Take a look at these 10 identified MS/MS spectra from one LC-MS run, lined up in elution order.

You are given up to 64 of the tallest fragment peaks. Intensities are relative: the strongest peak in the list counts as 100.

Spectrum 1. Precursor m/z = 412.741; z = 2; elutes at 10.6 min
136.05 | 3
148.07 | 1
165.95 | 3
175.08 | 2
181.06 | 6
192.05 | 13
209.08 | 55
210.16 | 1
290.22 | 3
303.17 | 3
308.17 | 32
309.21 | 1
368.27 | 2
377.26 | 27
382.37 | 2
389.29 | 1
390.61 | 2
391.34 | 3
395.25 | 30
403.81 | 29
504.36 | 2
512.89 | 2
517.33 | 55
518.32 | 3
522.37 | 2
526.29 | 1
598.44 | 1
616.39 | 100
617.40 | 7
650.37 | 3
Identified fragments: 175.08 y1 | 303.17 y2 | 517.33 y4 | 616.39 y5 | 377.26 y6++ | 209.08 b2 | 308.17 b3 | 522.37 b5 | 650.37 b6 | 192.05 b2-NH3 | 290.22 b3-H2O | 391.34 b4-H2O | 181.06 a2 | 403.81 parent-H2O++ | 518.32 y4 M+1 | 617.40 y5 M+1
First choice: AHVTLQR (confidence 99%)
Cleavages seen: 5 of 6
From protein: Protein translocase subunit SecA 1 (secA1, A6QF62)
Organism: Staphylococcus aureus

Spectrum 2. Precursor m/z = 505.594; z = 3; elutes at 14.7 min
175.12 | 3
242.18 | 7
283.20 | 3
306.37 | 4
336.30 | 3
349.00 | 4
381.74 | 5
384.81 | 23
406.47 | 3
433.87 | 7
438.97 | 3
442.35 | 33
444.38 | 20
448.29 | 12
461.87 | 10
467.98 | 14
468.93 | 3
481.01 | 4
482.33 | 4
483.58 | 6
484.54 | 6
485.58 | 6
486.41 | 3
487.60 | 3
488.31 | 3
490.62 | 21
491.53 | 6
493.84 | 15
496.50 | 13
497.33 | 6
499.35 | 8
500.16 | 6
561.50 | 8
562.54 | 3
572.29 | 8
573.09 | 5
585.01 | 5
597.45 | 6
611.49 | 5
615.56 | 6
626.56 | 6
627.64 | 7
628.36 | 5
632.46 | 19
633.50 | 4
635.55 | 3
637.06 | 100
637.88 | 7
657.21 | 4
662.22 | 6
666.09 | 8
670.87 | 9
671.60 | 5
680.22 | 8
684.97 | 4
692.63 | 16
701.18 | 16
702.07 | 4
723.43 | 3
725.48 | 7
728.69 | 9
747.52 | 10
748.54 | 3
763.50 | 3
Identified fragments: 175.12 y1 | 561.50 y5 | 632.46 y6 | 747.52 y7 | 680.22 y13++ | 499.35 b4 | 384.81 b7++ | 442.35 b8++ | 670.87 b13++ or y13-H2O++ | 562.54 y5 M+1 | 633.50 y6 M+1 | 748.54 y7 M+1
First choice: REGRPGDDATLTAR (confidence 99%)
Cleavages seen: 6 of 13
From protein: Polyribonucleotide nucleotidyltransferase (pnp, A6QGH3)
Organism: Staphylococcus aureus

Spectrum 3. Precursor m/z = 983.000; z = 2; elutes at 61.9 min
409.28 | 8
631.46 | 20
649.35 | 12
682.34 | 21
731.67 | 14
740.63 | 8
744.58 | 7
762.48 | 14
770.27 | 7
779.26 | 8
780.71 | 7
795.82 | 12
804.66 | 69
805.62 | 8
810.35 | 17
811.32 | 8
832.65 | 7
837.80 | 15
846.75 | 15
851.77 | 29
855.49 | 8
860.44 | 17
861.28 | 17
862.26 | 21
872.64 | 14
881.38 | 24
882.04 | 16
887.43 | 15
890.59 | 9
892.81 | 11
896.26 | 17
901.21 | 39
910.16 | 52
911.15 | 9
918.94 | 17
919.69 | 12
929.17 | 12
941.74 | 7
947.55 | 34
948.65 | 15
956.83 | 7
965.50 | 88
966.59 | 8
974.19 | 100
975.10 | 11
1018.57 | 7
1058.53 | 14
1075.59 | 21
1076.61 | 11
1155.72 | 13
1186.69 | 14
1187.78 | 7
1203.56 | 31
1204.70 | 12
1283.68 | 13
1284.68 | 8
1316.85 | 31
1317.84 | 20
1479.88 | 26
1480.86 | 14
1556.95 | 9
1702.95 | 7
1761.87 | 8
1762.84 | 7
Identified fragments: 409.28 y3 | 682.34 y5 | 810.35 y6 | 947.55 y7 | 1075.59 y8 | 1203.56 y9 | 1316.85 y10 | 1479.88 y11 | 740.63 y11++ | 804.66 y12++ | 862.26 y13++ | 649.35 b5 | 762.48 b6 | 890.59 b7 | 1018.57 b8 | 1155.72 b9 | 1283.68 b10 | 1556.95 b12 | 779.26 b12++ | 860.44 b13++ | 910.16 b14++ | 1058.53 y8-NH3 | 1186.69 y9-NH3 | 631.46 b5-H2O | 744.58 b6-H2O | 872.64 b7-H2O | 1702.95 b13-NH3 | 901.21 b14-H2O++ | 974.19 parent-H2O++ | 811.32 y6 M+1 | 948.65 y7 M+1 | 1076.61 y8 M+1 | 1187.78 y9-NH3 M+1 | 1204.70 y9 M+1 | 1284.68 b10 M+1 | 1317.84 y10 M+1 | 1480.86 y11 M+1
First choice: ELDKYLQQHQC(cam)LYVK (confidence 99%)
Cleavages seen: 12 of 14

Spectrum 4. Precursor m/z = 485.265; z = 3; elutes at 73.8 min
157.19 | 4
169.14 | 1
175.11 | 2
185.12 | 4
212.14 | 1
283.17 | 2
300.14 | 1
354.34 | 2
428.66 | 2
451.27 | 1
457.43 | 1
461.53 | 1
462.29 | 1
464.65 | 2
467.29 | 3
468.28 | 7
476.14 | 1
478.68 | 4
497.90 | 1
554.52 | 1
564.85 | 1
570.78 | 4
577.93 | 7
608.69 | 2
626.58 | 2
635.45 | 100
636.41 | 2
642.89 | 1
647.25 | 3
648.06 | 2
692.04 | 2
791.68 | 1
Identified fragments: 577.93 y10++ | 635.45 y11++ | 185.12 b2 | 467.29 b5-H2O | 468.28 b5-NH3 | 157.19 a2
First choice: AIDGQITNFHLPK (confidence 90%)
Cleavages seen: 2 of 12
From protein: S-adenosylmethionine:tRNA ribosyltransferase-isomerase (queA, A6QHI2)
Organism: Staphylococcus aureus

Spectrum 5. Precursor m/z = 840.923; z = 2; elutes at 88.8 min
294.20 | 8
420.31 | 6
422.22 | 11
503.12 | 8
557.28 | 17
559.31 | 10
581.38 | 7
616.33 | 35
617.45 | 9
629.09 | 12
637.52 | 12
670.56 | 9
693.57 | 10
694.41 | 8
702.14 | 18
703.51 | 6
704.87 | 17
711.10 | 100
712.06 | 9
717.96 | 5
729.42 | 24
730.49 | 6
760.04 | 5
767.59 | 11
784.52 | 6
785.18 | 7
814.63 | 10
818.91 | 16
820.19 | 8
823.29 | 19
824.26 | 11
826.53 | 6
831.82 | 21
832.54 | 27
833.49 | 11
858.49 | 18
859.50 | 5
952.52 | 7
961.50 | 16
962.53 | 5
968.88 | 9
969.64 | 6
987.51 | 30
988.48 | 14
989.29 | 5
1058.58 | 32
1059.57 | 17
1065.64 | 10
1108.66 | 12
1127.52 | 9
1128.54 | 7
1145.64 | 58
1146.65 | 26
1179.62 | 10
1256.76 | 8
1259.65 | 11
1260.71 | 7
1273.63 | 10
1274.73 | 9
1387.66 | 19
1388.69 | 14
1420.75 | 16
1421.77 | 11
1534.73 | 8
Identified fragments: 294.20 y2 | 422.22 y4 | 559.31 y5 | 616.33 y6 | 729.42 y7 | 858.49 y8 | 987.51 y9 | 1058.58 y10 | 1145.64 y11 | 1273.63 y12 | 637.52 y12++ | 1420.75 y13 | 711.10 y13++ | 767.59 y14++ | 823.29 b7 | 952.52 b8 | 1065.64 b9 | 1259.65 b11 | 1387.66 b13 | 1534.73 b14 | 1127.52 y11-H2O | 831.82 parent-H2O++ | 617.45 y6 M+1 | 730.49 y7 M+1 | 824.26 b7 M+1 | 859.50 y8 M+1 | 988.48 y9 M+1 | 1059.57 y10 M+1 | 1146.65 y11 M+1 | 1260.71 b11 M+1 | 1274.73 y12 M+1 | 1388.69 b13 M+1 | 1421.77 y13 M+1
First choice: FIFQSAEELGHGAFK (confidence 99%)
Cleavages seen: 13 of 14
From protein: Peptidase M20/M25/M40 family protein (NWMN_2230, A0A0H3KA43)
Organism: Staphylococcus aureus

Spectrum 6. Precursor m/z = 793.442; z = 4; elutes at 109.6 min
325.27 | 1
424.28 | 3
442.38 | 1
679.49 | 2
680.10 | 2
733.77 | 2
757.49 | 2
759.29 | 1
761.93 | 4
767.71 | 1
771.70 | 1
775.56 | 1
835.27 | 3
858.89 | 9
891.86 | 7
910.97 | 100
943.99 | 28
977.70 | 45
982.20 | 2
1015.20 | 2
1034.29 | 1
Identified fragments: 982.20 y16++ | 858.89 y22+++ | 891.86 y23+++ | 910.97 y24+++ | 943.99 y25+++ | 977.70 y26+++ | 424.28 b5-H2O
First choice: AGITVGVADIVVLPDKQQILDEHEKLVDR (confidence 90%)
Cleavages seen: 6 of 28

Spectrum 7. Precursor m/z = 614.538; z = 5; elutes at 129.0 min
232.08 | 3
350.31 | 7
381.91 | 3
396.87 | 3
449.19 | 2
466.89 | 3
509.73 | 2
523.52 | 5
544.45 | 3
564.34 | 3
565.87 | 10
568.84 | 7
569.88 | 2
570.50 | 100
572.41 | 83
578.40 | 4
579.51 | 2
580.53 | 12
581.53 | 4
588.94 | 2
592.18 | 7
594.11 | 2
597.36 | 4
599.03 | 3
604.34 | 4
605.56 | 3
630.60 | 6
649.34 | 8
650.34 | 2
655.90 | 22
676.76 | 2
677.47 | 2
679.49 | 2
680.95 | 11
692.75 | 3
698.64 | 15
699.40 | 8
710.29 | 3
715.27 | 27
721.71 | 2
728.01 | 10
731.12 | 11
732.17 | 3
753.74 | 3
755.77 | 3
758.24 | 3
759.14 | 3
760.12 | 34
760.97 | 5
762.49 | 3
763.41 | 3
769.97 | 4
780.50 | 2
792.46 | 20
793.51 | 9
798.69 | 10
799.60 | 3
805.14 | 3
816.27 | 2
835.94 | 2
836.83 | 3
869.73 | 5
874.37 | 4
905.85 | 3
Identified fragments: 578.40 y4 | 649.34 y5 | 762.49 y6 | 805.14 y14++ | 698.64 y18+++ | 760.12 y20+++ | 350.31 b3 | 449.19 b4 | 564.34 b5 | 677.47 b6 | 792.46 b7 | 731.12 b13++ | 780.50 b14++ | 650.34 y5 M+1 | 793.51 b7 M+1
First choice: IVHVDIDPSEINKVIHVDLGIIADC(cam)KR (confidence 99%)
Cleavages seen: 11 of 26
From protein: Acetolactate synthase (ilvB, A0A0H3K9N7)
Organism: Staphylococcus aureus

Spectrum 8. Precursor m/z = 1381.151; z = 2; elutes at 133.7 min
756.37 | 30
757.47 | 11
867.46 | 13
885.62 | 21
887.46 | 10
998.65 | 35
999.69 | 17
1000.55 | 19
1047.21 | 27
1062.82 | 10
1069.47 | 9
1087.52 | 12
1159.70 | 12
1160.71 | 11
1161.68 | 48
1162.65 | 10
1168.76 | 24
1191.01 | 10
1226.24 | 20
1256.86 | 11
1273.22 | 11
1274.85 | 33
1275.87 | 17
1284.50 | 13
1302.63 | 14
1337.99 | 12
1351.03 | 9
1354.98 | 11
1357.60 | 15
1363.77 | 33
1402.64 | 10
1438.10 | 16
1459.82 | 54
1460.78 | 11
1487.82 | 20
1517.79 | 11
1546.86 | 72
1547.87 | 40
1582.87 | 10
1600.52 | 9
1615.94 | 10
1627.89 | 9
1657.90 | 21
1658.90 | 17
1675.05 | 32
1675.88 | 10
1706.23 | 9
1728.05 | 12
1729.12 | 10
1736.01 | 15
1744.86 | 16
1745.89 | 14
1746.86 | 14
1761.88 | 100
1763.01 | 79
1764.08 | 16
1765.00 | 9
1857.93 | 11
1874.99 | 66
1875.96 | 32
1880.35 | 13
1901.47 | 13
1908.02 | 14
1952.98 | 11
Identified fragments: 756.37 y8 | 885.62 y9 | 998.65 y10 | 1161.68 y11 | 1274.85 y12 | 1402.64 y13 | 1459.82 y14 | 1546.86 y15 | 1675.05 y16 | 1761.88 y17 | 1874.99 y18 | 1047.21 y20++ | 1168.76 y22++ | 1226.24 y23++ | 887.46 b7 | 1000.55 b8 | 1087.52 b9 | 1302.63 b11 | 1487.82 b13 | 867.46 y9-H2O | 1657.90 y16-NH3 | 1744.86 y17-NH3 | 1857.93 y18-NH3 | 1069.47 b9-H2O | 1582.87 b14-H2O | 757.47 y8 M+1 | 999.69 y10 M+1 | 1162.65 y11 M+1 | 1275.87 y12 M+1 | 1460.78 y14 M+1 | 1547.87 y15 M+1 | 1658.90 y16-NH3 M+1 | 1675.88 y16 M+1 | 1763.01 y17 M+1 | 1875.96 y18 M+1
First choice: YFDQDAFLSQSGQLYLEAAAMAHGK (confidence 99%)
Cleavages seen: 14 of 24
From protein: Asparagine--tRNA ligase (asnS, A6QH05)
Organism: Staphylococcus aureus

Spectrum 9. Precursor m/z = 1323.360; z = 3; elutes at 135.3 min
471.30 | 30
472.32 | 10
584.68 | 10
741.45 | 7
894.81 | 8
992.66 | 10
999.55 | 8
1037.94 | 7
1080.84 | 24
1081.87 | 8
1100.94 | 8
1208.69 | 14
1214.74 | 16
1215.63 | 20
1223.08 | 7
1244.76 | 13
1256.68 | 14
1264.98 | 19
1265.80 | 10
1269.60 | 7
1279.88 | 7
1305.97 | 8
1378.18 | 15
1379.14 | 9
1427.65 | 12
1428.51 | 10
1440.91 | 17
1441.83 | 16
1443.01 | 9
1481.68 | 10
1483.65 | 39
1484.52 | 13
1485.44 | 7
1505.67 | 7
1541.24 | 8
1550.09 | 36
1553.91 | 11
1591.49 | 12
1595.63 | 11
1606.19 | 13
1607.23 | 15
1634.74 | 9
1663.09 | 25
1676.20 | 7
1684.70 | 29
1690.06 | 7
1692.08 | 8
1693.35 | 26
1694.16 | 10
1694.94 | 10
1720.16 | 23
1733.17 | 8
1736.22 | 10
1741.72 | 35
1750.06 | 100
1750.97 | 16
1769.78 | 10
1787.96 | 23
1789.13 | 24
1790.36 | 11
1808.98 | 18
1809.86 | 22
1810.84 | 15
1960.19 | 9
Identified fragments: 471.30 y4 | 999.55 y10 | 1214.74 y12 | 1440.91 y14 | 1553.91 y15 | 1787.96 y17 | 894.81 y17++ | 1960.19 y19 | 1080.84 y21++ | 1427.65 y27++ | 1606.19 y30++ | 1223.08 y34+++ | 1481.68 b13 | 1808.98 b16 | 1264.98 b23++ | 1378.18 b25++ | 472.32 y4 M+1 | 1441.83 y14 M+1 | 1789.13 y17 M+1 | 1809.86 b16 M+1
First choice: SNTEVNLLDQHDDIVDSITAPHIIINTGATSVIPNIK (confidence 90%)
Cleavages seen: 12 of 36
From protein: Pyridine nucleotide-disulfide oxidoreductase (NWMN_0557, A0A0H3KB76)
Organism: Staphylococcus aureus

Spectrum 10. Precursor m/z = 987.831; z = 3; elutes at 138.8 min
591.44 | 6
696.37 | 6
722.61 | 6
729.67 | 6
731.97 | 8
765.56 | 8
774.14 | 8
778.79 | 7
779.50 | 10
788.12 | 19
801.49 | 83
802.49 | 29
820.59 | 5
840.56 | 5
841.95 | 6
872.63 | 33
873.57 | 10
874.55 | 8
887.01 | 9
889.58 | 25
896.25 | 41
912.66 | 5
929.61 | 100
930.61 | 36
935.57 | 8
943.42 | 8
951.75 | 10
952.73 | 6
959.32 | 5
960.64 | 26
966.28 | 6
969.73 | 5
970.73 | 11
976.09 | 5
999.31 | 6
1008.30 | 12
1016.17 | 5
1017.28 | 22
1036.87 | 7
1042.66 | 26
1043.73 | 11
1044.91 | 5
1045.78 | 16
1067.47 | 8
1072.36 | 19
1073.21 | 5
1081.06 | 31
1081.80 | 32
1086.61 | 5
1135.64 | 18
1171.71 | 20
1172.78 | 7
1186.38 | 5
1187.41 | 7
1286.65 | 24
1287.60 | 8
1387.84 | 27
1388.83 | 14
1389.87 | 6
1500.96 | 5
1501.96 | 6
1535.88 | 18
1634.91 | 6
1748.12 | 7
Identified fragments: 591.44 y5 | 801.49 y7 | 872.63 y8 | 929.61 y9 | 1042.66 y10 | 1171.71 y11 | 1286.65 y12 | 1387.84 y13 | 1500.96 y14 | 820.59 b6 | 935.57 b7 | 788.12 b13++ | 896.25 b15++ | 960.64 b16++ | 1017.28 b17++ | 1045.78 b18++ | 1081.06 b19++ | 1186.38 b21++ | 951.75 b16-H2O++ | 1008.30 b17-H2O++ | 887.01 b15-H2O++ or b24+++ | 1135.64 y21++ or a9 | 873.57 y8 M+1 | 930.61 y9 M+1 | 1043.73 y10 M+1 | 1172.78 y11 M+1 | 1287.60 y12 M+1 | 1388.83 y13 M+1 | 1501.96 y14 M+1
First choice: EYENRKDDIVQAITDELGAPLSLSER (confidence 90%)
Cleavages seen: 11 of 25
From protein: Putative aldehyde dehydrogenase (SAV2122, Q99SD6)
Organism: Staphylococcus aureus

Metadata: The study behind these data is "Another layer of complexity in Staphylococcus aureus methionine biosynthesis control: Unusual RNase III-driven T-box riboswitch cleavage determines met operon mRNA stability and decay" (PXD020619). Species sampled: Staphylococcus aureus subsp. aureus str. Newman. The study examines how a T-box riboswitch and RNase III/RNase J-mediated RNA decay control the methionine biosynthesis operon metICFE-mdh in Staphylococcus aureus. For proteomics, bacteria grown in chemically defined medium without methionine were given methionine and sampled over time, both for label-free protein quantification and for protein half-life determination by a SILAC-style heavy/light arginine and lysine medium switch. Recorded for this sample: strain: Newman; material: cells; medium: chemically defined medium without methionine; treatment: methionine addition after methionine deprivation; dose: 10 mM methionine; time: 240 min after methionine addition; method: Orbitrap Elite, label-free. Digestion: trypsin. Peptide fragmentation: CID. Low-resolution MS/MS; allow 0.5 m/z on fragment masses.